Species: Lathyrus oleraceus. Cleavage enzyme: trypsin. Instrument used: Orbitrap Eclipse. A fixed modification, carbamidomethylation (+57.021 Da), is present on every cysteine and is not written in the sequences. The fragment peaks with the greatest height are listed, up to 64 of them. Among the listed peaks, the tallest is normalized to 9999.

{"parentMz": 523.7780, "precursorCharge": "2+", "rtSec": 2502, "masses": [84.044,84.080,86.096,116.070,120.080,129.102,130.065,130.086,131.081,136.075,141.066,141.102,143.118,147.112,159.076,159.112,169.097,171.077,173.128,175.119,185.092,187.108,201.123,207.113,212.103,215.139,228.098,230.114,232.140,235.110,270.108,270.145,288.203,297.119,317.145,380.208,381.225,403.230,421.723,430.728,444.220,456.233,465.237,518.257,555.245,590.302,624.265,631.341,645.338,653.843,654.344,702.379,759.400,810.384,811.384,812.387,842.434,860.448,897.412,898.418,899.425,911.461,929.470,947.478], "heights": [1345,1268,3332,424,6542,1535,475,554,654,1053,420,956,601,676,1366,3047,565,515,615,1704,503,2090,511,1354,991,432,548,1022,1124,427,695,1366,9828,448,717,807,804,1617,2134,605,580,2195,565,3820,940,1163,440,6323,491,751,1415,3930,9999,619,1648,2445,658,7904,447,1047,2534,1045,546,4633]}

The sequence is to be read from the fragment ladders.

Converting the precursor at m/z 523.7780 (2+) to neutral mass gives 1045.541 Da.

We read the y series from the C-terminus, starting from water plus a proton (19.018):
y1 175.119: +156.101 = R
y2 288.203: +113.084 = L/I
y3 403.230: +115.027 = D
y4 518.257: +115.027 = D
y5 631.341: +113.084 = L/I
y6 702.379: +71.038 = A
y7 759.400: +57.021 = G
y8 860.448: +101.048 = T
y9 947.478: +87.030 = S
Whole peptide (MH+) minus the last y ion: 99.07 = V

VSTGALDDIR, calculated mass 1045.540 Da, is the peptide that was matched. The steps do not tell L from I, so the letters chosen there are not shown by the ladders.

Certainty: 99%
Ion assignments: immonium L/I (86.10); int. TG-CO (131.08); int. TG-H2O (141.07); int. TG (159.08); a2 (159.11); b2-H2O (169.10); y1 (175.12); b2 (187.11); int. TGA-H2O (212.10); int. TGA (230.11); b3-H2O (270.15); y2 (288.20); int. STGA (317.15); y7^2 (380.21); y3 (403.23); y8-H2O^2 (421.72); y8^2 (430.73); y9-H2O^2 (465.24); y4 (518.26); y5 (631.34); y6 (702.38); y7 (759.40); y8-H2O (842.43); y8 (860.45); y9-H2O (929.47); y9 (947.48)